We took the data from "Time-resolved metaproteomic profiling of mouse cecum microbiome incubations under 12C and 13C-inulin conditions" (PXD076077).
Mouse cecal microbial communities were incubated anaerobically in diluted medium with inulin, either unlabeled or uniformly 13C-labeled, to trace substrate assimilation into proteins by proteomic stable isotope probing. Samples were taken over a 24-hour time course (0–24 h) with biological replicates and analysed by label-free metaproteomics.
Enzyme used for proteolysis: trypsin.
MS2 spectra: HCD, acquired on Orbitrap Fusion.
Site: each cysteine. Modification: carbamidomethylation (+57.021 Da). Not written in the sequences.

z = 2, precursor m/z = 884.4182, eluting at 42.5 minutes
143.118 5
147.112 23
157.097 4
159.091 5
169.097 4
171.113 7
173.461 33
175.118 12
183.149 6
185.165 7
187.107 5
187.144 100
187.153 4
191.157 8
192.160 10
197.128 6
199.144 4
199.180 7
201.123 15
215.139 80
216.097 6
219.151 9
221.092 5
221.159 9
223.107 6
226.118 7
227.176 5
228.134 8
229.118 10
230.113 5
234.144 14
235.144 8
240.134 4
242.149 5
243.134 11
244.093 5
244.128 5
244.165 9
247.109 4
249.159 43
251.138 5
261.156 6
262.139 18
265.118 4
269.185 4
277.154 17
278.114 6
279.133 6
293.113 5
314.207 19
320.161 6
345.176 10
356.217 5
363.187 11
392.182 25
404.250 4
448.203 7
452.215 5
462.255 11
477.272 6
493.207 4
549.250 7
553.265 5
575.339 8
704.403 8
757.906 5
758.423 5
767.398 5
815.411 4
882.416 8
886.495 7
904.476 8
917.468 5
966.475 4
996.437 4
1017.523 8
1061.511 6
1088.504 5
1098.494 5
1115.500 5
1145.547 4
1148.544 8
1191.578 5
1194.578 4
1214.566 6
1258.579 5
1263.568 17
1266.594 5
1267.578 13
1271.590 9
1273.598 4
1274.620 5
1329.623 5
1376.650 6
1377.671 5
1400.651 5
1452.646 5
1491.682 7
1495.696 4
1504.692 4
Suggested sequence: YLDIDSNNEEIVESK
Assignment confidence: 65%
Could also be: YLDLDSNNEEIVESK (35%)
The sequence fits with Ile and with Leu.
Precursor neutral mass: 1766.822 Da
Marked peaks, taking the likeliest candidate: 147.11 is y1 | 234.14 is y2 | 249.16 is a2 | 277.15 is b2 | 345.18 is y3-H2O | 363.19 is y3 | 392.18 is b3 | 462.26 is y4 | 575.34 is y5 | 815.41 is y7-H2O | 1061.51 is y9 | 1148.54 is y10 | 1263.57 is y11 | 1376.65 is y12 | 1491.68 is y13